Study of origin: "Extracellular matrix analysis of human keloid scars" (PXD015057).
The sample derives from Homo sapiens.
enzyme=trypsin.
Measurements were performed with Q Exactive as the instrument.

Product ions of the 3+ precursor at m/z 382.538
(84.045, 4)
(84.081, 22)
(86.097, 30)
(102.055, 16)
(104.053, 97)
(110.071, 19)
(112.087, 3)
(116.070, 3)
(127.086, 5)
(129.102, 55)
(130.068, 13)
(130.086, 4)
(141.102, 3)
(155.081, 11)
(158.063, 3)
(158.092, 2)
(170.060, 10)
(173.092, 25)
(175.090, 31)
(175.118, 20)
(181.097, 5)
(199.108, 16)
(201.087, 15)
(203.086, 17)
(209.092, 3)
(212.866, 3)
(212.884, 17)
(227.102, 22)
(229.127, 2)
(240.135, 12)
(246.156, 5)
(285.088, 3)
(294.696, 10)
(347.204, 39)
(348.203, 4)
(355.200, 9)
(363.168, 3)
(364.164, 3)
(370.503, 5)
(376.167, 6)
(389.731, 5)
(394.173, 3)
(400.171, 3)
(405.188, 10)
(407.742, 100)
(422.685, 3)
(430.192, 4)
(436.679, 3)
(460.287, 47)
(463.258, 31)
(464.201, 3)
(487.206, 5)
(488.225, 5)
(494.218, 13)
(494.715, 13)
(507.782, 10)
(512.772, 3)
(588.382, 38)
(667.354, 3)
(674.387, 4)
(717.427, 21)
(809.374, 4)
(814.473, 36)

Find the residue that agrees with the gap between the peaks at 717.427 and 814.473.
For a gap of 97.046, the match is proline (P), with residue mass 97.053.

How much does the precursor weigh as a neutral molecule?
1144.592 Da = 3 × (m/z − 1.00728).

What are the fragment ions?
y(1)+ +R = 175.12, y(2)+ +A = 246.16, y(3)+ +T = 347.20, y(4)+ +L = 460.29, y(5)+ +K = 588.38, y(5)++ = 294.70, y(6)+ +E = 717.43, y(7)+ +P = 814.47, y(7)++ = 407.74, y(9)++ +AE = 507.78, b(2)+ +MA = 203.09, y(1)-NH3+ = 158.09, y(2)-NH3+ = 229.13, y(8)-H2O++ = 463.26, a(2)+ = 175.09, TA-H2O internal = 155.08, TA internal = 173.09, EP-CO internal = 199.11, AE internal = 201.09, EP-H2O internal = 209.09, EP internal = 227.10, PEK internal = 355.20, imm(E-H2O) = 84.05, imm(K-NH3) = 84.08, imm(L/I) = 86.10, imm(E) = 102.06, imm(M) = 104.05, imm(R-NH3) = 112.09

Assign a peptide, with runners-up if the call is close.
MAEPEKLTAR (secure, 99%)

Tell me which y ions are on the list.
y1, y2, y3, y4, y5, y6, y7 and y9.

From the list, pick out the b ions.
b2.

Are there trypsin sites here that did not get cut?
Missed cleavage count: 1; located after K6.

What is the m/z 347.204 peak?
That's y(3)+ at m/z 347.204, in other words the last 3 residues (TAR), charge 1+.